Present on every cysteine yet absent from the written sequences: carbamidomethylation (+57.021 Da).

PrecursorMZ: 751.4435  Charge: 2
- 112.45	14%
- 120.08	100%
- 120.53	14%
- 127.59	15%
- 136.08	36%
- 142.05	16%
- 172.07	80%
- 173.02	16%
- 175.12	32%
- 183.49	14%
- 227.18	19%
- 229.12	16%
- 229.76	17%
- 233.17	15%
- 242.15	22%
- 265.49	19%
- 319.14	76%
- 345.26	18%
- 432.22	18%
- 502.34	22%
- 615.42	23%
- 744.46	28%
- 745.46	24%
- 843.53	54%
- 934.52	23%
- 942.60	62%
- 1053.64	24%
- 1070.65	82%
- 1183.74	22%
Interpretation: GNFIQVVELLLTR (99%)
PTMs: none; Formula: C69H116N18O19; Precursor mass error: +4.0 ppm; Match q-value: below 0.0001; Residues the ladder does not order: G1-N2, L10-T12
Fragment assignments: 120.08 (Imm-F), 172.07 (b2), 175.12 (y1), 227.18 (int. LL), 229.12 (int. VE), 242.15 (int. IQ), 319.14 (b3), 432.22 (b4), 502.34 (y4), 615.42 (y5), 744.46 (y6), 843.53 (y7), 942.60 (y8), 1053.64 (y9-NH3), 1070.65 (y9), 1183.74 (y10)

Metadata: The enzyme used for digestion was trypsin. How were the ions fragmented? By HCD.